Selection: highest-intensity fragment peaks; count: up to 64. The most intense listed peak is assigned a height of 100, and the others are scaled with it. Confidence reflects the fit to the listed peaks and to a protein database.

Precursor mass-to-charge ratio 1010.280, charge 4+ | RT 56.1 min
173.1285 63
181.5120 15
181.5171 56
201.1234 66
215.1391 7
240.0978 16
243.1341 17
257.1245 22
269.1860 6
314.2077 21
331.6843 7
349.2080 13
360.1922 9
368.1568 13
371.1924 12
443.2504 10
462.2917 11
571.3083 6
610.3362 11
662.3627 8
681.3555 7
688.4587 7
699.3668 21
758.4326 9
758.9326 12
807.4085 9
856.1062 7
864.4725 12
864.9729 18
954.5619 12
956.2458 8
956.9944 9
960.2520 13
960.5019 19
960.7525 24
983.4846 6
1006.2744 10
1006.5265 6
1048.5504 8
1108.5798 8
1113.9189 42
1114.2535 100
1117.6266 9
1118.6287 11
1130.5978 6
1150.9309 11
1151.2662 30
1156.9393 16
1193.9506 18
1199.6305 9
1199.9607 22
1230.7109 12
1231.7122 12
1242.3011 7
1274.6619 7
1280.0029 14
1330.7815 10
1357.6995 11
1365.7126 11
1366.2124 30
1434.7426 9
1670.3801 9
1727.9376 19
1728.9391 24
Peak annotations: 349.2080 = y(3)+ +TTK | 462.2917 = y(4)+ +L | 688.4587 = y(6)+ +LI | 954.5619 = y(8)+ +HE | 1117.6266 = y(9)+ +Y | 1230.7109 = y(10)+ +L | 758.4326 = y(12)++ +WV | 1727.9376 = y(14)+ +PD | 864.4725 = y(14)++ | 1365.7126 = y(23)++ | 1048.5504 = y(26)+++ +YIH | 1670.3801 = y(28)++ +PV | 1113.9189 = y(28)+++ | 1242.3011 = y(31)+++ +EQQ | 1280.0029 = y(32)+++ +I | 960.2520 = y(32)++++ | 201.1234 = b(2)+ +TV | 314.2077 = b(3)+ +I | 443.2504 = b(4)+ +E | 571.3083 = b(5)+ +Q | 699.3668 = b(6)+ +Q | 681.3555 = b(6)-H2O+ | 173.1285 = a(2)+ | 360.1922 = internal PVY | 371.1924 = internal IEQ | 610.3362 = internal PVYIH | 758.9326 = y(12)++ 13C | 864.9729 = y(14)++ 13C | 960.5019 = y(32)++++ 13C | 960.7525 = y(32)++++ 13C2 | 1114.2535 = y(28)+++ 13C | 1118.6287 = y(9)+ 13C | 1231.7122 = y(10)+ 13C | 1366.2124 = y(23)++ 13C | 1728.9391 = y(14)+ 13C
Proposed peptide: TVIEQQPVYIHPSSSLFQQQPDWVLYHELILTTK
ID confidence: high, 90%
PTMs: none | Elemental formula: C188H285N45O54 | Intensity explained: 65% | Cleavages seen: 15 of 33 | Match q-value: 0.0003 | From protein: DEAH-box nuclear pre-mRNA splicing factor (CHLRE_08g358563v5, A0A2K3DG81) | Location: 778-811 | Organism: Chlamydomonas reinhardtii | Order not shown by the fragments: T1-V2, P7-V8, Y9-H11, P12-Q20, P21-D22, W23-V24, H27-E28, T32-K34

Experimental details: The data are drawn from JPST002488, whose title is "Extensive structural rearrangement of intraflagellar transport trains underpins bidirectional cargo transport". The sample analysed here came from Chlamydomonas reinhardtii. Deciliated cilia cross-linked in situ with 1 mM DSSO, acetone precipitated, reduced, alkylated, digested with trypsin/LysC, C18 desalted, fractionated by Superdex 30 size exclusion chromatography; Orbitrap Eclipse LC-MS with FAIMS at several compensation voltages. Sample conditions: strain: CC-4422 (dhc1b-3, mt+); genotype: dhc1b-3 temperature-sensitive dynein-2 heavy chain mutant; material: cilia; treatment: 34 °C for 10 hours, in situ DSSO cross-linking; medium: Tris-acetate-phosphate (TAP); extract: DSSO cross-linked peptides, size exclusion chromatography fraction; fraction: SEC B2. Protein cleavage by trypsin. The mass spectrometer was Orbitrap Eclipse.